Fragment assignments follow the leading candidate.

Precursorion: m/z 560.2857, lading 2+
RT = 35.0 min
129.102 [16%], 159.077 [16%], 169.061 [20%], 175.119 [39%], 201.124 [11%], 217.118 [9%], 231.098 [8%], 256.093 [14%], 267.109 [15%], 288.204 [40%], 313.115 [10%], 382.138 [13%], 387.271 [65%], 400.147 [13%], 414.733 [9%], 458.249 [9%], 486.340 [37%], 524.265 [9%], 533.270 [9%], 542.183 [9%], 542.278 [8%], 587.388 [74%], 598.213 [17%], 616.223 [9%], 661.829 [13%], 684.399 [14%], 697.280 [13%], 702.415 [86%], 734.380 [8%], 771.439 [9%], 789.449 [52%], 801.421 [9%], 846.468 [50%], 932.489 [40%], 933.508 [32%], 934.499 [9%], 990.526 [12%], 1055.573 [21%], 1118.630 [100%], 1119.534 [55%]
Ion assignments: 175.12 = y1 +R, 288.20 = y2 +I, 387.27 = y3 +V, 486.34 = y4 +V, 587.39 = y5 +T, 702.42 = y6 +D, 789.45 = y7 +S, 846.47 = y8 +G, 933.51 = y9 +S, 990.53 = y10 +G, 684.40 = y6-H2O, 771.44 = y7-H2O, 414.73 = y8-H2O^2+, 458.25 = y9-H2O^2+, 169.06 = b2-H2O, 256.09 = b3-H2O, 313.12 = b4-H2O, 400.15 = b5-H2O, 616.22 = b7-H2O, 159.08 = a2, 201.12 = TV internal
Potential peptides:
1) EGSGSDTVVIR	near certain
Molecular formula: C45H78N14O19; Share of listed intensity explained: 62%; Backbone bonds with an ion: 10 of 10; Protein: Vigilin (HDLBP, Q00341); Species: Homo sapiens; Order taken from the database: none

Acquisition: Biological source: Homo sapiens. No protease was added before measurement. Which instrument? Orbitrap Ascend.